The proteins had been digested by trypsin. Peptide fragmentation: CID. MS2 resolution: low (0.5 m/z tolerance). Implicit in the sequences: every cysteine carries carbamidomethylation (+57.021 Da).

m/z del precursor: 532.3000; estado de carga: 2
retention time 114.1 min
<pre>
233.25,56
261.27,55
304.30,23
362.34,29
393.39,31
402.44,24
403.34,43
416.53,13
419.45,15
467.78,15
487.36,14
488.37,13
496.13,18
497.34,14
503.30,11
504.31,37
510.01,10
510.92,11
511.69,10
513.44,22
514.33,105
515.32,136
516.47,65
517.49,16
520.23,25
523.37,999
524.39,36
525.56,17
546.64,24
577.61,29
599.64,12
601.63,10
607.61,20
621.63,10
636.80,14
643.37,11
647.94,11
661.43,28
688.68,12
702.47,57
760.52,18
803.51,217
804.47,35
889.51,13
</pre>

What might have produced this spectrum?
LFTWLVER (confidence 99%)

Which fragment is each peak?
304.30 is y2; 403.34 is y3; 702.47 is y5; 803.51 is y6; 402.44 is y6^2; 261.27 is b2; 362.34 is b3; 661.43 is b5; 393.39 is y6-18^2; 233.25 is a2; 523.37 is precursor-18^2; 804.47 is y6 isotope

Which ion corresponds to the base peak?
The peak at m/z 523.37 is assigned to precursor-18^2, which represents the whole peptide after loss of water.

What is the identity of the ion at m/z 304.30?
m/z 304.30 is assigned as y2, that is, the last 2 residues (ER), charge 1+.

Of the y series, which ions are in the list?
y2, y3, y5 and y6.